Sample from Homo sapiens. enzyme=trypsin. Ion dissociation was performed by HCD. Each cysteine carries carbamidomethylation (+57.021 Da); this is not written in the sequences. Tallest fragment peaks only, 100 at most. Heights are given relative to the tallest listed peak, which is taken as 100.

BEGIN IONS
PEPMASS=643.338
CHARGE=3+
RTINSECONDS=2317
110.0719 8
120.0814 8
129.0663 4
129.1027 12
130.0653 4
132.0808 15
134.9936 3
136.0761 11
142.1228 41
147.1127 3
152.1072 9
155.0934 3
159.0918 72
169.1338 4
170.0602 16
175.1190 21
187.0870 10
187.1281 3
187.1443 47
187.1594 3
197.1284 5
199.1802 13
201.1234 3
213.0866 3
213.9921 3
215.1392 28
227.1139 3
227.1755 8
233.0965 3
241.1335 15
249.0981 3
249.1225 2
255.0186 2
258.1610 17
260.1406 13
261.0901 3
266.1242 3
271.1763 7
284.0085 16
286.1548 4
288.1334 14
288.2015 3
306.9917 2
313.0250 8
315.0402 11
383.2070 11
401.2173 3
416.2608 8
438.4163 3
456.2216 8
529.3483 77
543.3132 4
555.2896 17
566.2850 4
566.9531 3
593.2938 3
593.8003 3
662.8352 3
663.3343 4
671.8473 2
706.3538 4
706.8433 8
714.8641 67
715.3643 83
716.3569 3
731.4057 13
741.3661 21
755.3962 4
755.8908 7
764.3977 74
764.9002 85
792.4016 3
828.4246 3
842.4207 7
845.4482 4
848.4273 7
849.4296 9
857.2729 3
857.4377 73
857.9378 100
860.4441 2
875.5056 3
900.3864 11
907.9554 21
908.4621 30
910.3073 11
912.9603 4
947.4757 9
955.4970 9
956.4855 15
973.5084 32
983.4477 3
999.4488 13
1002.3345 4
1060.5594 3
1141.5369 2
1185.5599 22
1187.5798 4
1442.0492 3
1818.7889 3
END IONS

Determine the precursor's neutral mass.
Subtract 1.00728 from the m/z and multiply the result by 3: 1926.992 Da.

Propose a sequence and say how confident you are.
ITWVSRPDQNSDLQIR, probability 0.99

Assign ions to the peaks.
y(14)++ isotope (857.94); y(13)++ isotope (764.90); y(12)++ isotope (715.36); y(4) (529.35); y(13)++ (764.40); y(14)++ (857.44); immonium W (159.09); y(12)++ (714.86); a(2) (187.14); y(8) (973.51); y(15)++ isotope (908.46); b(2) (215.14); y(1) (175.12); y(15)++ (907.96); int. WV-CO (258.16); y(8)-NH3 (956.49); int. TW (288.13); int. TW-CO (260.14); y(6) (731.41); b(3)-H2O (383.21); b(8) (955.50); int. SRPD (456.22); y(3) (416.26); y(13)-NH3++ (755.89); y(2)-NH3 (271.18); y(14)-H2O++ (848.43); b(2)-H2O (197.13); y(12)-NH3++ (706.35); y(11)-NH3++ isotope (663.33); int. WV (286.15); y(13)-H2O++ (755.40); y(7) (845.45); y(11)-NH3++ (662.84); y(10)++ isotope (593.80); y(10)++ (593.29); y(7)-NH3 (828.42); int. PD (213.09); y(2) (288.20); b(3) (401.22)

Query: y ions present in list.
y1, y2, y3, y4, y6, y7, y8, y10, y12, y13, y14 and y15.

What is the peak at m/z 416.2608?
At m/z 416.2608 the ion is y(3), which denotes the last 3 residues (QIR), charge 1+.

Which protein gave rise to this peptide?
Cell surface glycoprotein CD200 receptor 1 (CD200R1, Q8TD46), residues 128 to 143 (not unique: other genes encoding it, 1).